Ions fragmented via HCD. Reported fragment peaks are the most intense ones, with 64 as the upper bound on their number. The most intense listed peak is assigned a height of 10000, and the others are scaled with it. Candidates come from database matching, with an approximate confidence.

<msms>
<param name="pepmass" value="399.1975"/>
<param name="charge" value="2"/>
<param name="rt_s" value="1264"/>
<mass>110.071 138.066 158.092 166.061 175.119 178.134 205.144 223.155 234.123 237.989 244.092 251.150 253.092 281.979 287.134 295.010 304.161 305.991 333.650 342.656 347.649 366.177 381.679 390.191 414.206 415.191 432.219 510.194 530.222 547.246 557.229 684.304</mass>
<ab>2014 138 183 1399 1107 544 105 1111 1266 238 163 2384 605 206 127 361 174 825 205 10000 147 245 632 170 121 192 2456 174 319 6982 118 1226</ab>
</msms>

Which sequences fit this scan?
LHDQER (high, 99%)

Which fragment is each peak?
y1 175.12
y2 304.16
y3 432.22
y4 547.25
y5 684.30
y5^2 342.66
b2 251.15
b3 366.18
y1-NH3 158.09
y2-NH3 287.13
y3-H2O 414.21
y3-NH3 415.19
y4-NH3 530.22
y5-H2O^2 333.65
a2 223.16
p-H2O^2 390.19
internal-DQ 244.09
internal-HD 253.09
internal-HDQE 510.19
imm. H 110.07